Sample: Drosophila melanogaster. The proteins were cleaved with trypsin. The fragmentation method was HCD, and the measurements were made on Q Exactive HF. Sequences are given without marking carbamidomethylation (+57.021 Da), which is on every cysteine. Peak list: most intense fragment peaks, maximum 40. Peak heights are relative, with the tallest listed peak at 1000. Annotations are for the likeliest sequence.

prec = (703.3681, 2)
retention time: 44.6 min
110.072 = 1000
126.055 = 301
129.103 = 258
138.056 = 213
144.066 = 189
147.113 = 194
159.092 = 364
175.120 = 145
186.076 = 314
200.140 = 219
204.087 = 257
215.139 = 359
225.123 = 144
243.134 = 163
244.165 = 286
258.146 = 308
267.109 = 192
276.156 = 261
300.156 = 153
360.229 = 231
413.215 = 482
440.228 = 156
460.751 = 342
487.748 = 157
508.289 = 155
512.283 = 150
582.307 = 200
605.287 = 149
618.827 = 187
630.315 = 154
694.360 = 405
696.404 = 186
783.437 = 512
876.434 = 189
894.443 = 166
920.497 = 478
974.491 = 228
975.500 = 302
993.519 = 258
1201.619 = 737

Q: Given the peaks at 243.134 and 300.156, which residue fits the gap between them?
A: Difference 57.022, in line with glycine (G) (residue mass 57.021).

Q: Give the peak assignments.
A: 147.11 [y_1 +K]; 276.16 [y_2 +E]; 413.22 [y_3 +H]; 512.28 [y_4 +V]; 696.40 [y_6 +AL]; 783.44 [y_7 +S]; 920.50 [y_8 +H]; 460.75 [y_8 2+]; 582.31 [y_10 2+ +GW]; 243.13 [b_2 +EL]; 300.16 [b_3 +G]; 894.44 [b_8]; 993.52 [b_9 +V]; 630.32 [b_11 2+ +HE]; 129.10 [y_1-H2O]; 258.15 [y_2-H2O]; 225.12 [b_2-H2O]; 605.29 [b_5-H2O]; 876.43 [b_8-H2O]; 975.50 [b_9-H2O]; 215.14 [a_2]; 694.36 [p-H2O 2+]; 267.11 [int(HE)]; 110.07 [immonium H]; 159.09 [immonium W]

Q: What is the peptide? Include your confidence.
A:
- ELGWHSALVHEK | 0.99

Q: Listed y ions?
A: y1, y2, y3, y4, y6, y7, y8 and y10.

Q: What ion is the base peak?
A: The signal at m/z 110.072 corresponds to immonium H, namely the immonium ion of histidine.

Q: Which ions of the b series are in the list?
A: b2, b3, b8, b9 and b11.